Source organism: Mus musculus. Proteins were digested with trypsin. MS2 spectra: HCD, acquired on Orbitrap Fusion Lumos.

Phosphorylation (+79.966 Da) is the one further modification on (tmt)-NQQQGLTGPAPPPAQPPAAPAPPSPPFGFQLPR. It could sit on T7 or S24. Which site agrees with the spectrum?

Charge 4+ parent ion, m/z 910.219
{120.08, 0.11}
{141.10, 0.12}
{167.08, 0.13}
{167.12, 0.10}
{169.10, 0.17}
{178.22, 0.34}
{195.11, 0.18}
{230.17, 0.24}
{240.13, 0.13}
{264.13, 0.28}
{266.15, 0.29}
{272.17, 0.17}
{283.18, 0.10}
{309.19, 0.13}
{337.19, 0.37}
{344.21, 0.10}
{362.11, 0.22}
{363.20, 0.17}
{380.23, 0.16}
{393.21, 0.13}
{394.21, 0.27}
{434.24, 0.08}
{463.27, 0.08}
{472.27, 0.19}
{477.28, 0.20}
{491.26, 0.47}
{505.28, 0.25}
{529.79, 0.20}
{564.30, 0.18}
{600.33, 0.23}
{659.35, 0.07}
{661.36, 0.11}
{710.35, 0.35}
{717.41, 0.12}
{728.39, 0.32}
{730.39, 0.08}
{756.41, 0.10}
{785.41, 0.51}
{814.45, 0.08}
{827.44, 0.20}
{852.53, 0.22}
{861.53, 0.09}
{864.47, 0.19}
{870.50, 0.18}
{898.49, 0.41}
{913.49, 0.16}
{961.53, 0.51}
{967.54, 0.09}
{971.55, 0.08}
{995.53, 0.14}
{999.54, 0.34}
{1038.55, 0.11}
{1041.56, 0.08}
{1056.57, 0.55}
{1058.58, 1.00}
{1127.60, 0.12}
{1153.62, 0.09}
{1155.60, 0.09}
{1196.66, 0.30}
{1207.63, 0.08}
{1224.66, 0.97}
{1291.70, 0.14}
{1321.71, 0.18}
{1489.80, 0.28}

The assignment to S24 agrees with y12++ at 710.35, b7 at 999.54 and b8 at 1056.57, while the assignment to T7 does not. The residue carrying it is S24: (tmt)-NQQQGLTGPAPPPAQPPAAPAPPS(ph)PPFGFQLPR.

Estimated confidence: 0.99
Assigned peaks:
ion	m/z
y2	272.17
y6	717.41
y7	864.47
y8	961.53
y9	1058.58
y9++	529.79
y12++	710.35
b1	344.21
b2	472.27
b3	600.33
b4	728.39
b5	785.41
b6	898.49
b7	999.54
b8	1056.57
b9	1153.62
b10	1224.66
b11	1321.71
y9-NH3	1041.56
y10-H3PO4	1127.60
y10-H3PO4++	564.30
y12-H3PO4++	661.36
y14-H3PO4	1489.80
y18-H3PO4++	913.49
b8-H2O	1038.55
b10-NH3	1207.63
a6	870.50
a7	971.55
a10	1196.66
internal PA-CO	141.10
internal PP-CO	167.12
internal PA	169.10
internal PP	195.11
internal PAA	240.13
internal PAP	266.15
internal PPAA	337.19
internal PPS(ph)	362.11
internal PAPP	363.20
internal PPAQ	394.21
internal PPAAP	434.24
internal PPPAQ	491.26
internal PPAAPA	505.28
immonium F	120.08
intact tag	230.17